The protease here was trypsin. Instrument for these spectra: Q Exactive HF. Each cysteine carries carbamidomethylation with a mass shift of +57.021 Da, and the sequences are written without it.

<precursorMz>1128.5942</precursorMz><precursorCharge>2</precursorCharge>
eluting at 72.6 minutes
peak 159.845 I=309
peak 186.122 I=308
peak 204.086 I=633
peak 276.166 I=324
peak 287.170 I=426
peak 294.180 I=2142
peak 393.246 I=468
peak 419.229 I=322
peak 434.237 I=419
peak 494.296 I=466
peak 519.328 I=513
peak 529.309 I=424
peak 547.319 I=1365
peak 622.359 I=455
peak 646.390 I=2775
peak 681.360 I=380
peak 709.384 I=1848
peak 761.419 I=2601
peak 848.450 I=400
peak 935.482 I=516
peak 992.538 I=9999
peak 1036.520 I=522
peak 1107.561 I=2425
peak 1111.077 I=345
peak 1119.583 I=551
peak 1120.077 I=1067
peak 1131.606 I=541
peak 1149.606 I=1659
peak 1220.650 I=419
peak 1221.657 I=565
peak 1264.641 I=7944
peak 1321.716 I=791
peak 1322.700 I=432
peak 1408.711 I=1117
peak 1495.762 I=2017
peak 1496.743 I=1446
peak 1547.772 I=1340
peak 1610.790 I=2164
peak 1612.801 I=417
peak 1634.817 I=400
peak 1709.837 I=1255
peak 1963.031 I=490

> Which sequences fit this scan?
KGTFLVDSSTIDPSVSQTVFK
Posterior probability: 99%

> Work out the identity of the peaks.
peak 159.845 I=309 [?]
peak 186.122 I=308 [b2]
peak 204.086 I=633 [?]
peak 276.166 I=324 [?]
peak 287.170 I=426 [b3]
peak 294.180 I=2142 [y2]
peak 393.246 I=468 [y3]
peak 419.229 I=322 [int(GTFL)]
peak 434.237 I=419 [b4]
peak 494.296 I=466 [y4]
peak 519.328 I=513 [a5]
peak 529.309 I=424 [b5-H2O]
peak 547.319 I=1365 [b5]
peak 622.359 I=455 [y5]
peak 646.390 I=2775 [b6]
peak 681.360 I=380 [b13++]
peak 709.384 I=1848 [y6]
peak 761.419 I=2601 [b7]
peak 848.450 I=400 [b8]
peak 935.482 I=516 [b9]
peak 992.538 I=9999 [y9]
peak 1036.520 I=522 [b10]
peak 1107.561 I=2425 [y10]
peak 1111.077 I=345 [?]
peak 1119.583 I=551 [p-H2O++]
peak 1120.077 I=1067 [p-NH3++]
peak 1131.606 I=541 [b11-H2O]
peak 1149.606 I=1659 [b11]
peak 1220.650 I=419 [y11]
peak 1221.657 I=565 [y11 isotope]
peak 1264.641 I=7944 [b12]
peak 1321.716 I=791 [y12]
peak 1322.700 I=432 [?]
peak 1408.711 I=1117 [y13]
peak 1495.762 I=2017 [y14]
peak 1496.743 I=1446 [?]
peak 1547.772 I=1340 [b15]
peak 1610.790 I=2164 [y15]
peak 1612.801 I=417 [?]
peak 1634.817 I=400 [b16]
peak 1709.837 I=1255 [y16]
peak 1963.031 I=490 [b19]

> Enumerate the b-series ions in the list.
b2, b3, b4, b5, b6, b7, b8, b9, b10, b11, b12, b13, b15, b16 and b19.

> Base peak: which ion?
m/z 992.538 is identified as y9, representing the last 9 residues (PSVSQTVFK), charge 1+.

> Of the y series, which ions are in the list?
y2, y3, y4, y5, y6, y9, y10, y11, y12, y13, y14, y15 and y16.